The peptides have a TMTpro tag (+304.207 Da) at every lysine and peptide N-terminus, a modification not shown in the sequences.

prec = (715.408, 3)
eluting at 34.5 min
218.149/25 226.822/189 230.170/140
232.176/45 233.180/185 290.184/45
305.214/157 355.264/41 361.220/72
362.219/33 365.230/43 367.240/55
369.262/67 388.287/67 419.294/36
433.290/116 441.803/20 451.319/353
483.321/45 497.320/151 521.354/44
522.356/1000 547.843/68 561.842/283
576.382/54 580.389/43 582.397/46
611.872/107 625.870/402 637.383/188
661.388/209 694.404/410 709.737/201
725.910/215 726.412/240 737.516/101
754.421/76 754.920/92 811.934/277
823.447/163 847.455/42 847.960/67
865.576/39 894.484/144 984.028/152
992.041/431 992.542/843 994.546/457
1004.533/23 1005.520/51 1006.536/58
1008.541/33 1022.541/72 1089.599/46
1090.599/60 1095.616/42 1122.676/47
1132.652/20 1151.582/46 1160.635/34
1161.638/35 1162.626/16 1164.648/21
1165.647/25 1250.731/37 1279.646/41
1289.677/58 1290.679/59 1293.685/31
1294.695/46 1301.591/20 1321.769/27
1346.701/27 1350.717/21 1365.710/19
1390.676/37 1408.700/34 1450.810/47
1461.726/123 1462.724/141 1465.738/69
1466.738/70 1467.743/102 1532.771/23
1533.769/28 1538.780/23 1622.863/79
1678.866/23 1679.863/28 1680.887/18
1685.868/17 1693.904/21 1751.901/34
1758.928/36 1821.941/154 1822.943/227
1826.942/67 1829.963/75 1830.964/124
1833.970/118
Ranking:
1. KQQEQAEGN[Deamidated]AK, 99%
Theoretical neutral mass: 2143.2055 Da | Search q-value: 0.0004
Annotation: cleaved tag at 305.214 | b1++ at 369.262 | b2++ at 433.290 | y1 at 451.319 | b3++ at 497.320 | y2 at 522.356 | b4++ at 561.842 | b5++ at 625.870 | y3 at 637.383 | b6++ at 661.388 | y4 at 694.404 | parent-NH3+++ at 709.737 | b7++ at 725.910 | b7++ isotope at 726.412 | b1 at 737.516 | b8++ at 754.421 | b8++ isotope at 754.920 | b9++ at 811.934 | y5 at 823.447 | b10++ at 847.455 | b10++ isotope at 847.960 | b2 at 865.576 | y6 at 894.484 | y7-H2O at 1004.533 | y7-NH3 at 1005.520 | y7 at 1022.541 | b4 at 1122.676 | y8 at 1151.582 | b5 at 1250.731 | y9 at 1279.646 | b6 at 1321.769 | y10-NH3 at 1390.676 | b7 at 1450.810 | b9 at 1622.863 | b10 at 1693.904

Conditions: The digesting enzyme was trypsin. The mass spectrometer used for acquisition was Orbitrap Fusion Lumos.